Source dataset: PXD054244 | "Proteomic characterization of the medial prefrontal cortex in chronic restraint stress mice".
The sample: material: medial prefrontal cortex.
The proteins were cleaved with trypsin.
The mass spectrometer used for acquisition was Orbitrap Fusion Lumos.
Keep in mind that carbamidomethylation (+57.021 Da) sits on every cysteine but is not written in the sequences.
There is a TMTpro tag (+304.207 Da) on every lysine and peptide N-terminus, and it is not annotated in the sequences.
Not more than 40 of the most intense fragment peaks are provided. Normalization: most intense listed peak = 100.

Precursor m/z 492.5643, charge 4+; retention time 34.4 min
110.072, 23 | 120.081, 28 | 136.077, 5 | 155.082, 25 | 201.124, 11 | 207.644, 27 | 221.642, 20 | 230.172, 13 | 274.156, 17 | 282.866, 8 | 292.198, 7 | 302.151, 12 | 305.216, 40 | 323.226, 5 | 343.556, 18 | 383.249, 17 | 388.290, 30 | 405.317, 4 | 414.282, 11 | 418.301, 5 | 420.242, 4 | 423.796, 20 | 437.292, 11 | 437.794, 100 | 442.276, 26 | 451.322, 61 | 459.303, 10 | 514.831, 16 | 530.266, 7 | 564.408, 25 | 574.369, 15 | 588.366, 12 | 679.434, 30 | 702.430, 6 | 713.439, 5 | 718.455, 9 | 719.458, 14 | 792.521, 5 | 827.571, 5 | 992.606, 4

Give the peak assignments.
H immonium = 110.072, F immonium = 120.081, int(PG) = 155.082, b1(2+) = 221.642, b2(3+) = 292.198, int(PGF) = 302.151, cleaved tag = 305.216, b4(3+) = 343.556, a1 = 414.282, b2(2+) = 437.794, b1 = 442.276, y1 = 451.322, b4(2+) = 514.831, int(PGFLD) = 530.266, y2 = 564.408, b5(2+) = 588.366, y3 = 679.434, y4 = 792.521

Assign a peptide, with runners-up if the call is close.
HKPGFLDLK
ID confidence: firm, 99%

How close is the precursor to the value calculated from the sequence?
Theoretical m/z = 492.5619, thus error = +4.8 ppm.

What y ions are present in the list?
y1, y2, y3 and y4.